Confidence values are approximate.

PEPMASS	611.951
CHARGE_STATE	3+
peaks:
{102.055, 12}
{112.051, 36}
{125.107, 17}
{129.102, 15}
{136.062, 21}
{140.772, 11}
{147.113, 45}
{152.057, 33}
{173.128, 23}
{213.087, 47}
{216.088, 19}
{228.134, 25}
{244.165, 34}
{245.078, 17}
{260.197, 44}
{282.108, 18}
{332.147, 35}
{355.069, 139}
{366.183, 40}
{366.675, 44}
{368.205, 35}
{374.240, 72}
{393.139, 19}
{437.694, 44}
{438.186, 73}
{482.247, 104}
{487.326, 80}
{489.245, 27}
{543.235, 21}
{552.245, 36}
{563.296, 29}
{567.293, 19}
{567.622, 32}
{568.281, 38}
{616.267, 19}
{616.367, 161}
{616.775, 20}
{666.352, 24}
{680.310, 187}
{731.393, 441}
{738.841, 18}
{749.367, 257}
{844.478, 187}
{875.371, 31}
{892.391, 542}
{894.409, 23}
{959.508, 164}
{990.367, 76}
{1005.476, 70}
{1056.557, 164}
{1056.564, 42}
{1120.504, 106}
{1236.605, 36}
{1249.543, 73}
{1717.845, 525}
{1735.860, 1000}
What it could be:
1) RGPGNES(ph)PDLDEINIK | 0.99
Theoretical neutral mass: 1832.8306 Da; Matched intensity: 50%; Backbone bonds with an ion: 11 of 15; Order not shown by the fragments: R1-G4, E6-S7
Annotated peaks:
147.113,y1
260.197,y2
374.240,y3
487.326,y4
244.165,y4++
616.367,y5
731.393,y6
844.478,y7
959.508,y8
1056.557,y9
368.205,b4
482.247,b5
990.367,b9
129.102,y1-H2O
563.296,y10-H3PO4++
680.310,b7-H3PO4
892.391,b9-H3PO4
1005.476,b10-H3PO4
1120.504,b11-H3PO4
1249.543,b12-H3PO4
738.841,b14-H3PO4++
213.087,int PD
228.134,int IN
245.078,int DE
102.055,E immonium

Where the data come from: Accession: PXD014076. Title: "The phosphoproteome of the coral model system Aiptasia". Species of origin: Exaiptasia diaphana. Proteins were proteolysed with trypsin. These are deconvoluted peaks, so an ion of higher charge, the precursor included, can appear at its 1+ m/z.